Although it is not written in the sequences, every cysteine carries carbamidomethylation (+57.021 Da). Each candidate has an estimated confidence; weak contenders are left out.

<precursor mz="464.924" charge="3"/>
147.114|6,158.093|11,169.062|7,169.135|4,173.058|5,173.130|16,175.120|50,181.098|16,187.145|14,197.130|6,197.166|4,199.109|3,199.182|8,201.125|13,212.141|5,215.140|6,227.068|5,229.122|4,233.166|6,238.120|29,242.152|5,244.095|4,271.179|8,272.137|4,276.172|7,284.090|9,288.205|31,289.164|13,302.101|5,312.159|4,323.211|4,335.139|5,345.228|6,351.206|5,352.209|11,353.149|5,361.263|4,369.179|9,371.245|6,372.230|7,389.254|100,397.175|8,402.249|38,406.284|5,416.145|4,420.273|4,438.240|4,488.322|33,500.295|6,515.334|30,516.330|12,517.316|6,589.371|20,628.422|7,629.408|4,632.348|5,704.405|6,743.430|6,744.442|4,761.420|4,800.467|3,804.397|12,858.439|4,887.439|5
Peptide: KFIQDGDTVTLR
Conf.: firm
Mods: none | Molecular formula: C61H101N17O20 | Calculated monoisotopic mass: 1391.7409 Da | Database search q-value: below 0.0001 | Source protein: Fumarylacetoacetase (693082, Q2F699) | Protein positions: 384-395 | Taxon: Bombyx mori | Measured neutral mass: 1391.750 Da | Order taken from the database: K1-F2, V9-T10
Fragment ions:
b3 389.254
y1 175.120
y4 488.322
y2 288.205
y5 589.371
internal-TV-CO 173.130
internal-TL-CO 187.145
internal-TV 201.125
b7 804.397
y1-NH3 158.093
y2-NH3 271.179
b2 276.172
b3-NH3 372.230
internal-TL 215.140
b4 517.316
b3-H2O 371.245
internal-TL-H2O 197.130
b4-NH3 500.295
y6 704.405
internal-DG 173.058
b8-H2O 887.439
b5 632.348
internal-IQ 242.152
internal-QDGD 416.145
a3 361.263
y8-H2O 858.439
internal-QD 244.095
y7 761.420
Looks chimeric with: EGDLLLNR [z=2] - y2 289.164, b3 302.101, y3 402.249, y4 515.334, y5 628.422, y7 800.467

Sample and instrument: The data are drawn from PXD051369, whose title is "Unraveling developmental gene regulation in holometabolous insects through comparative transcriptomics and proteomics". Organism: Bombyx mori. Recorded for this sample: material: whole animal; time: egg, freshly laid (white); stage: egg. Proteins were cut into peptides with trypsin. Instrument: Orbitrap Exploris 480 (fragmentation by HCD).